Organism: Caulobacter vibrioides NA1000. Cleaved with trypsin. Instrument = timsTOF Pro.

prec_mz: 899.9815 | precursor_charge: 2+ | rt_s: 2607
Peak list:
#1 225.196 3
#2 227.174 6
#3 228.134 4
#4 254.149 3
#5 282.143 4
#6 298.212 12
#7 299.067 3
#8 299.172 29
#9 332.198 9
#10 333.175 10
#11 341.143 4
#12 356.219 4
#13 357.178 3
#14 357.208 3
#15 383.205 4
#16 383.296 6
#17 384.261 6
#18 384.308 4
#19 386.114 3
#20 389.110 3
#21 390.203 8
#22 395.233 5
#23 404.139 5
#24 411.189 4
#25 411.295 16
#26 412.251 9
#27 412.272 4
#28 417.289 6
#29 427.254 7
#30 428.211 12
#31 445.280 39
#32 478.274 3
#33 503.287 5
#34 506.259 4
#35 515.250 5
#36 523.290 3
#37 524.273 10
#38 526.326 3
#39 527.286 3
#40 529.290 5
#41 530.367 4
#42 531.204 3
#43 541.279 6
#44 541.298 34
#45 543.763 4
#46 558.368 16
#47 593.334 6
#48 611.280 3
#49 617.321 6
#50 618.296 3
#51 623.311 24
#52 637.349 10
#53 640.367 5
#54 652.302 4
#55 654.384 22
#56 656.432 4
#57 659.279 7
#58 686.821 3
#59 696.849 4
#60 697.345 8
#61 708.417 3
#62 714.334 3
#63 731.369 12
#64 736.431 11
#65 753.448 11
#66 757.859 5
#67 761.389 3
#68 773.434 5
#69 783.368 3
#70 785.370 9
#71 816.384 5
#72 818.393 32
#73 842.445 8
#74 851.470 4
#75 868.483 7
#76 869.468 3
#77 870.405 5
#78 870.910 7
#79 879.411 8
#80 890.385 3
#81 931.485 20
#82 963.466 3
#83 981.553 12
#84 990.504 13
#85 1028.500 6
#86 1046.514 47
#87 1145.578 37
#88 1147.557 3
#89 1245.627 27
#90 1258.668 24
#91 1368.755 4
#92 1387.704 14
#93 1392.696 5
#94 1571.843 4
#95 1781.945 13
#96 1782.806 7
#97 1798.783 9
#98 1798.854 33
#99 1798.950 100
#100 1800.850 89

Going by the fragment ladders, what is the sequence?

The neutral mass calculated from the precursor m/z 899.9815 and charge 2+ is 1797.948 Da.

The y series is read from the C-terminus and starts from water plus a proton (19.018):
y? 333.175: +314.157 = a gap that could be K + W, or Q + W
y? 390.203: +57.028 = G
y? 503.287: +113.084 = L/I
y? 617.321: +114.034 = N
y? 731.369: +114.048 = N
y? 818.393: +87.024 = S
y? 931.485: +113.092 = L/I
y? 1046.514: +115.029 = D
y? 1145.578: +99.064 = V
y? 1258.668: +113.090 = L/I
y? 1387.704: +129.036 = E
y? 1571.843: +184.139 = a gap that could be A + L/I
Remainder from the last y ion to MH+: 227.11 = a gap that could be L/I + N, or Q + V

b series, N-terminal end first, starting from the mass of a proton (1.007):
b2 228.134: +227.127 = a gap that could be A + R, or L/I + N, or Q + V
b3 299.172: +71.038 = A
b4 412.251: +113.079 = L/I
b5 541.298: +129.047 = E
b6 654.384: +113.086 = L/I
b7 753.448: +99.064 = V
b8 868.483: +115.035 = D
b9 981.553: +113.070 = L/I

That gives (227.127 Da)ALELVDLSNNLG(314.157 Da); these steps do not settle the rest. Mass does not tell L from I, so L stands for either.

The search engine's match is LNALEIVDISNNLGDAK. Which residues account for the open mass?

227.127: LN, 227.127 by calculation
314.157: DAK, 314.159 by calculation
Its calculated mass is 1797.947 Da, and the precursor gives 1797.948.

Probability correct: 0.99
Identified fragments: precursor+ 1798.950; y(10)+ 1046.514; y(11)+ 1145.578; b(5)+ 541.298; y(8)+ 818.393; b(3)+ 299.172; y(12)+ 1258.668; b(6)+ 654.384; y(9)+ 931.485; y(13)+ 1387.704; b(9)+ 981.553; internal NALE 428.211; y(7)+ 731.369; b(7)+ 753.448; b(7)-NH3+ 736.431; b(5)-NH3+ 524.273; y(3)+ 333.175; b(6)-NH3+ 637.349; b(4)+ 412.251; y(4)+ 390.203; internal ALEI 427.254; b(8)+ 868.483; a(4)+ 384.261; y(6)+ 617.321; y(10)-H2O+ 1028.500; y(5)+ 503.287; y(10)-NH3++ 515.250; b(4)-NH3+ 395.233; y(15)+ 1571.843; b(2)+ 228.134; b(3)-NH3+ 282.143; internal LEI 356.219; y(7)-NH3+ 714.334; b(5)-H2O+ 523.290; internal LGDA 357.178